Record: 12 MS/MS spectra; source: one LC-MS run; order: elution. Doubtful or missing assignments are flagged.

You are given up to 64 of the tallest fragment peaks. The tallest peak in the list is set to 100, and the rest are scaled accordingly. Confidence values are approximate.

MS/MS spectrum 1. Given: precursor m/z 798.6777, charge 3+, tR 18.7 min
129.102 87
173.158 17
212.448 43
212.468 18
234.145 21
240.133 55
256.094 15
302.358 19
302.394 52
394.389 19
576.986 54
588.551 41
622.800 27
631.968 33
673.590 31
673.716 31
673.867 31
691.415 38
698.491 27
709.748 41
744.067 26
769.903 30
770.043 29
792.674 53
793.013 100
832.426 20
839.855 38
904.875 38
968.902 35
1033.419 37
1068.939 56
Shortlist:
  EKAEEEGGSEEEGSDRSPQESK: 60%
Assigned peaks:
  234.145 y2
  839.855 y16^2+
  968.902 y18^2+
  1033.419 y19^2+
  1068.939 y20^2+
  129.102 y1-H2O
  240.133 b2-H2O
  792.674 precursor-H2O^3+
  793.013 precursor-H2O^3+ isotope

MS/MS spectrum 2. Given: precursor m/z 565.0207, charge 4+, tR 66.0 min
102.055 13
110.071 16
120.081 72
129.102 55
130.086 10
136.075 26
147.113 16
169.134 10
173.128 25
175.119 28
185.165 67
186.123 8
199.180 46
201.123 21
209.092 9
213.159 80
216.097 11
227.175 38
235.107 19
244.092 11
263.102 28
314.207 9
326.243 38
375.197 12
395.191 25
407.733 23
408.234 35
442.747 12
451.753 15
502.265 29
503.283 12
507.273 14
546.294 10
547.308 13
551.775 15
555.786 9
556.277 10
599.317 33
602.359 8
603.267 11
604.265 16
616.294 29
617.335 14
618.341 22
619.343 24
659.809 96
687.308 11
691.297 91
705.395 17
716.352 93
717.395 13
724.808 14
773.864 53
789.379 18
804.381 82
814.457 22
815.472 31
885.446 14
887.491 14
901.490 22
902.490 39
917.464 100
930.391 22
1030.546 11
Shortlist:
  KFPEPPINEDEDEDVKAER: 90%
Assigned peaks:
  175.119 y1
  375.197 y3
  602.359 y5
  717.395 y6
  603.267 y10^2+
  724.808 y12^2+
  502.265 b4
  599.317 b5
  102.055 imm. E
  120.081 imm. F

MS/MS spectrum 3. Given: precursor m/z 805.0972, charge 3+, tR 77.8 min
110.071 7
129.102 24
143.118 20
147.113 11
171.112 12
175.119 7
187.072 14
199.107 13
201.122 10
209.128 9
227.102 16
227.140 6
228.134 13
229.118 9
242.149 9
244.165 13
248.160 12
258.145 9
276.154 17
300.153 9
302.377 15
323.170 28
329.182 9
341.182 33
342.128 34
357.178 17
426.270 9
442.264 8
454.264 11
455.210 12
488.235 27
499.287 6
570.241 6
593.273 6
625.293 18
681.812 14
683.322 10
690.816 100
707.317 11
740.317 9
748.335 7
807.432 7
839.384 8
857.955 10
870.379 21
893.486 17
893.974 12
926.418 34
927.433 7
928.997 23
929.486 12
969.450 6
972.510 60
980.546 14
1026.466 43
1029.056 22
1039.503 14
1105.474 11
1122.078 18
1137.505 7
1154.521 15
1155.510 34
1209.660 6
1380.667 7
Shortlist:
  GLGEISAATEFKTQPVREPSAPK: 99%
Assigned peaks:
  147.113 y1
  244.165 y2
  499.287 y5
  442.264 y8^2+
  980.546 y9
  1209.660 y11
  807.432 y14^2+
  857.955 y15^2+
  928.997 y17^2+
  972.510 y18^2+
  1029.056 y19^2+
  1122.078 y21^2+
  171.112 b2
  228.134 b3
  357.178 b4
  893.486 b17^2+
  129.102 y1-H2O
  227.140 y2-NH3
  143.118 a2
  329.182 a4
  300.153 internal-LGE
  893.974 b17^2+ isotope
  929.486 y17^2+ isotope

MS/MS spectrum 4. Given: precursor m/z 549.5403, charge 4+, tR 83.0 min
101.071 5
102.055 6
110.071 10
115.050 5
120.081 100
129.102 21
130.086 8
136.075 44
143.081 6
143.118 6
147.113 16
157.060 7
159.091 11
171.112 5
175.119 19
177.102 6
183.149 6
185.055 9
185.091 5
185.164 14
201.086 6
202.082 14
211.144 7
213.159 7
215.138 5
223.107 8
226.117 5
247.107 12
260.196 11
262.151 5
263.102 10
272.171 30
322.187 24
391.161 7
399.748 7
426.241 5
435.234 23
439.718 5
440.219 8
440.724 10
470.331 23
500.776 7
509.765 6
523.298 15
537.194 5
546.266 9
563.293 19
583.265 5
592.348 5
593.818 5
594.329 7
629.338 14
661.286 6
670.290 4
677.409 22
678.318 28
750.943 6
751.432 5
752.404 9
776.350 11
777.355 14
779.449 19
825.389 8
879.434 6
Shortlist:
  SNEGSYGFGLEDKNKVPIIK: 90%
Assigned peaks:
  147.113 y1
  260.196 y2
  470.331 y4
  592.348 y10^2+
  677.409 y12^2+
  750.943 y13^2+
  779.449 y14^2+
  202.082 b2
  129.102 y1-H2O
  130.086 y1-NH3
  185.055 b2-NH3
  102.055 imm. E
  120.081 imm. F
  136.075 imm. Y

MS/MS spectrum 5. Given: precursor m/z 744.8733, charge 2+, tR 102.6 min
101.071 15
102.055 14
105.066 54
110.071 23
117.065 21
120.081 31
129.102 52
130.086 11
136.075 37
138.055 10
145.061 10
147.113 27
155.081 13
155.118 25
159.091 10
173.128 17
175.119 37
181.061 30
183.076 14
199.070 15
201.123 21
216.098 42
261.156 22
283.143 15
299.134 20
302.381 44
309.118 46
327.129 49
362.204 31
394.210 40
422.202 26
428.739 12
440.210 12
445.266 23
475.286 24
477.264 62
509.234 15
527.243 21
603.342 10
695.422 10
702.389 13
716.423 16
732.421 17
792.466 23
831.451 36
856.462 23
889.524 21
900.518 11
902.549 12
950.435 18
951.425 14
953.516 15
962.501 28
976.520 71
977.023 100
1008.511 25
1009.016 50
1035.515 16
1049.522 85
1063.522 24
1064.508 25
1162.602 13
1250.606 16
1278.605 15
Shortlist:
  (pyro)-QAGSISMDLQLTNK: 99%
Assigned peaks:
  147.113 y1
  261.156 y2
  362.204 y3
  475.286 y4
  603.342 y5
  716.423 y6
  831.451 y7
  962.501 y8
  1049.522 y9
  1162.602 y10
  183.076 b2
  327.129 b4
  440.210 b5
  527.243 b6
  129.102 y1-H2O
  130.086 y1-NH3
  309.118 b4-H2O
  422.202 b5-H2O
  509.234 b6-H2O
  155.081 a2
  299.134 a4
  216.098 internal-AGS
  101.071 imm. Q

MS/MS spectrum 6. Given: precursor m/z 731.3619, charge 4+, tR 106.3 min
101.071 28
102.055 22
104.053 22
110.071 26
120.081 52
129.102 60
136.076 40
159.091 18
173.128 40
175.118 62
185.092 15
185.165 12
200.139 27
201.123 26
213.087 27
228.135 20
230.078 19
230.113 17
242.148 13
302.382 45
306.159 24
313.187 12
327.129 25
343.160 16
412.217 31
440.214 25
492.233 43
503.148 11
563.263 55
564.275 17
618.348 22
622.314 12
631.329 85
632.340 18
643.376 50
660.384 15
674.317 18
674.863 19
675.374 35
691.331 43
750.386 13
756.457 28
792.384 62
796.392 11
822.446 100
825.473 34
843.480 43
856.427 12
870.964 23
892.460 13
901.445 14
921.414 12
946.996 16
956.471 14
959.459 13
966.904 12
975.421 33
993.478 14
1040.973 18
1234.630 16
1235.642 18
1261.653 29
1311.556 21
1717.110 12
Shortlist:
  KAALTSALSIQNYHLEC(cam)TETQAWMR: 99%
Assigned peaks:
  175.118 y1
  306.159 y2
  492.233 y3
  563.263 y4
  691.331 y5
  792.384 y6
  921.414 y7
  1311.556 y10
  200.139 b2
  643.376 b7
  756.457 b8
  843.480 b9
  870.964 b16^2+
  674.317 y5-NH3
  975.421 y15-NH3^2+
  313.187 b7-H2O^2+
  825.473 b9-H2O
  101.071 imm. Q
  102.055 imm. E
  104.053 imm. M
  110.071 imm. H
  136.076 imm. Y
  159.091 imm. W
  564.275 y4 isotope
Looks chimeric with: SLPDNIFGGTALTR [z=2] - b2 201.123, y6 618.348, y7 675.374, y8 822.446, b9 901.445, y12 1261.653

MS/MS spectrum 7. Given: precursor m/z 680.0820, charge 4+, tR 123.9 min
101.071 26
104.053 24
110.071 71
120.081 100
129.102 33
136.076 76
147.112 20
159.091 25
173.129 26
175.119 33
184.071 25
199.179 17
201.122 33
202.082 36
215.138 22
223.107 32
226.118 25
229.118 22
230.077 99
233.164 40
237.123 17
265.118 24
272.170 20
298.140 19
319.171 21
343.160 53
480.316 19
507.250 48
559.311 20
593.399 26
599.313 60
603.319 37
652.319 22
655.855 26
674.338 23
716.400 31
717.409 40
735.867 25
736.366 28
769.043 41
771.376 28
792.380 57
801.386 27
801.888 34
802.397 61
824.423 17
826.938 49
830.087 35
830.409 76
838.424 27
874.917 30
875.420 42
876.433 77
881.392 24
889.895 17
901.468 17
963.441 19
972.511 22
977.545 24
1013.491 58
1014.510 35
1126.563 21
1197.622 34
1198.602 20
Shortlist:
  NDLASRNPTFMC(cam)LALHC(cam)IANVGSR: 99%
Assigned peaks:
  175.119 y1
  319.171 y3
  603.319 y6
  716.400 y7
  876.433 y8
  1013.491 y9
  507.250 y9^2+
  1126.563 y10
  1197.622 y11
  599.313 y11^2+
  655.855 y12^2+
  735.867 y13^2+
  801.386 y14^2+
  874.917 y15^2+
  792.380 y21^3+
  830.087 y22^3+
  230.077 b2
  343.160 b3
  771.376 b7
  202.082 a2
  201.122 internal-DL-CO
  229.118 internal-DL
  104.053 imm. M
  110.071 imm. H
  120.081 imm. F
  736.366 y13^2+ isotope
  801.888 y14^2+ isotope
  802.397 y14^2+ 2nd isotope
  830.409 y22^3+ isotope
  875.420 y15^2+ isotope
  1014.510 y9 isotope

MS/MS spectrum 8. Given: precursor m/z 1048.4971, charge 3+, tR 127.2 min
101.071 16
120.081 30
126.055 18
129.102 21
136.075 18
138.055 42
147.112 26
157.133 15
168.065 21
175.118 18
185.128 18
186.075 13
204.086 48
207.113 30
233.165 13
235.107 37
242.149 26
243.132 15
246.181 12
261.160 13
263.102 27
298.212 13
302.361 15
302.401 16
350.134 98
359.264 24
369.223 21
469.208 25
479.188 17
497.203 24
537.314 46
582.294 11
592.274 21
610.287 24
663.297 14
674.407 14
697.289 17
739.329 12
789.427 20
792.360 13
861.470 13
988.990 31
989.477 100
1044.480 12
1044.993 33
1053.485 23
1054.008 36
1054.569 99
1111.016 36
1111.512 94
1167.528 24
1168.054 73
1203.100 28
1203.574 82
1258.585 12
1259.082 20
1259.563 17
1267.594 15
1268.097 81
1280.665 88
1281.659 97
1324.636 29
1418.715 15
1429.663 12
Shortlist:
  SFDFLEALDEPTMETHPEPPPPEPAPPR: 90%
Assigned peaks:
  175.118 y1
  369.223 y3
  537.314 y5
  1054.569 y10
  1280.665 y12
  988.990 y18^2+
  1053.485 y19^2+
  1111.016 y20^2+
  1267.594 y23^2+
  235.107 b2
  350.134 b3
  497.203 b4
  610.287 b5
  739.329 b6
  1167.528 b10
  1044.993 y19-NH3^2+
  1258.585 y23-H2O^2+
  1259.082 y23-NH3^2+
  479.188 b4-H2O
  592.274 b5-H2O
  792.360 b7-H2O
  207.113 a2
  469.208 a4
  582.294 a5
  157.133 internal-AL-CO
  185.128 internal-AL
  233.165 internal-FL-CO
  243.132 internal-LE
  261.160 internal-FL
  263.102 internal-FD
  697.289 internal-PTMETH
  120.081 imm. F
  1111.512 y20^2+ isotope
  1281.659 y12 isotope

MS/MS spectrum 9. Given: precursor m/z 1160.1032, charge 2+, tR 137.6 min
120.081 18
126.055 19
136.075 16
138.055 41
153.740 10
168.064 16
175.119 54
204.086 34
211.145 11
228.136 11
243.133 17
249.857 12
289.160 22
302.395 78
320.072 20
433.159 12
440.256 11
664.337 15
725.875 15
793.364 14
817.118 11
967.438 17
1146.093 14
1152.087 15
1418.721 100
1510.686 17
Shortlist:
  IEVGAFNGLPSLNTLELFDNR: 90%
Assigned peaks:
  175.119 y1
  289.160 y2
  664.337 y5
  1418.721 y12
  243.133 b2
  228.136 internal-VGA
  120.081 imm. F

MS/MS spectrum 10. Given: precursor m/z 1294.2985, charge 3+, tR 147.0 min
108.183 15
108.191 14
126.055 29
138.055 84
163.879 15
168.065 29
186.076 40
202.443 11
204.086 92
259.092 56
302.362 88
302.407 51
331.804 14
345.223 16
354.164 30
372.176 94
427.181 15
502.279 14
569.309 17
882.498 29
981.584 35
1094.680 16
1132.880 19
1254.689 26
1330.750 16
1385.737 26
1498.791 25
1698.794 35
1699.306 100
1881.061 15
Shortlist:
  EELLPAEETEQDKEHTC(cam)ETLLMC(cam)IVTVLSHGLR: 90%
Assigned peaks:
  345.223 y3
  569.309 y5
  882.498 y8
  981.584 y9
  1094.680 y10
  1254.689 y11
  1385.737 y12
  1498.791 y13
  1698.794 y29^2+
  259.092 b2
  372.176 b3
  354.164 b3-H2O
  427.181 internal-PAEE
  1699.306 y29^2+ isotope

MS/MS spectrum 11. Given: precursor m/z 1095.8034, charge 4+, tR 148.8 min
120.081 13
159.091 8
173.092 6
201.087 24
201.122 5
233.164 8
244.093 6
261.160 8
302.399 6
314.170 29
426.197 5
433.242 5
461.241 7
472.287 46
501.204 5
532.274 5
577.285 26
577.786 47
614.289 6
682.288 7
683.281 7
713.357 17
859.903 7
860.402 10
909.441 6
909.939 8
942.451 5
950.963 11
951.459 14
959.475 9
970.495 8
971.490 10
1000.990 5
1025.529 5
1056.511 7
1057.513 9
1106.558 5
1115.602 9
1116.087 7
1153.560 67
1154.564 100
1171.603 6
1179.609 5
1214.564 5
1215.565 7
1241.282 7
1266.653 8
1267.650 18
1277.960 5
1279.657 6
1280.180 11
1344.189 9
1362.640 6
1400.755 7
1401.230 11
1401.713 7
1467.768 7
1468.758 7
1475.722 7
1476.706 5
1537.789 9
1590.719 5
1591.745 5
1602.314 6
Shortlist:
  AELFAQSC(cam)SALESWLESLQAQLHSDDYGKDLTSVNILLK: 90%
Assigned peaks:
  959.475 y17^2+
  1115.602 y20^2+
  1179.609 y21^2+
  1279.657 y23^2+
  1400.755 y25^2+
  201.087 b2
  314.170 b3
  461.241 b4
  532.274 b5
  1344.189 b24^2+
  950.963 y17-NH3^2+
  1106.558 y20-H2O^2+
  173.092 a2
  433.242 a4
  120.081 imm. F
  159.091 imm. W
  951.459 y17-NH3^2+ isotope
  1116.087 y20^2+ isotope

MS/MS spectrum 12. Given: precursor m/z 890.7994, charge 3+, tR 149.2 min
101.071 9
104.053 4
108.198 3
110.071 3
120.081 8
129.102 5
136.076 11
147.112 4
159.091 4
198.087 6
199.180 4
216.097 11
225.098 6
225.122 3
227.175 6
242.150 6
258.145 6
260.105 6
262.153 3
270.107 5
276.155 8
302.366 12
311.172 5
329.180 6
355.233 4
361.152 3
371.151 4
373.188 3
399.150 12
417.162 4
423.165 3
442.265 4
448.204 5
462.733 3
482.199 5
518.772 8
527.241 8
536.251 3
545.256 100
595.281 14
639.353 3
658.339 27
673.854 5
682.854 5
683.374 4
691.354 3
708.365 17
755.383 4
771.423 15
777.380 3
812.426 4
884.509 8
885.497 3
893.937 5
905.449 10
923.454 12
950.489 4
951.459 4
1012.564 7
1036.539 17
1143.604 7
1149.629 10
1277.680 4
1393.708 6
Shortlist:
  SHQELISQLLQSYMQLLLPGDEK: 99%
Assigned peaks:
  147.112 y1
  276.155 y2
  448.204 y4
  545.256 y5
  658.339 y6
  771.423 y7
  884.509 y8
  1012.564 y9
  1143.604 y10
  1393.708 y12
  225.098 b2
  482.199 b4
  595.281 b5
  708.365 b6
  923.454 b8
  1036.539 b9
  518.772 b9^2+
  1149.629 b10
  1277.680 b11
  639.353 b11^2+
  682.854 b12^2+
  893.937 b15^2+
  950.489 b16^2+
  129.102 y1-H2O
  258.145 y2-H2O
  527.241 y5-H2O
  777.380 b7-H2O
  905.449 b8-H2O
  673.854 b12-H2O^2+
  755.383 b13-H2O^2+
  198.087 internal-SQ-H2O
  199.180 internal-LI-CO
  216.097 internal-SQ
  227.175 internal-LI
  242.150 internal-QL
  260.105 internal-MQ
  270.107 internal-PGD
  311.172 internal-ISQ-H2O
  329.180 internal-ISQ
  355.233 internal-QLL
  373.188 internal-MQL
  399.150 internal-PGDE
  423.165 internal-YMQ
  442.265 internal-LISQ
  536.251 internal-YMQL
  101.071 imm. Q
  104.053 imm. M
  110.071 imm. H
  136.076 imm. Y

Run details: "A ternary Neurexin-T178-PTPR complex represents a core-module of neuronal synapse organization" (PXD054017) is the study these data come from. The study's record names Mus musculus and Rattus norvegicus. Multi-epitope affinity purifications with many antibodies against synaptic proteins, using solubilized mouse brain membranes, were analysed by label-free MS to map trans-synaptic protein networks; IgG and target-knockout APs serve as negative controls. Knockdown of the tetraspanin T178B in cultured neurons tested its role in the Neurexin-T178-PTPR core module. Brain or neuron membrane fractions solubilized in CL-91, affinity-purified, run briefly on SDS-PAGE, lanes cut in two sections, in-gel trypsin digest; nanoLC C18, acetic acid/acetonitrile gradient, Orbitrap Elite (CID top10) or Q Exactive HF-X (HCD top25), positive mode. Experimental condition: material: brain membrane fraction; treatment: none (input membranes); method: Q Exactive HF-X, HCD top25. Proteolytic enzyme: trypsin. The peptide ions were fragmented by HCD.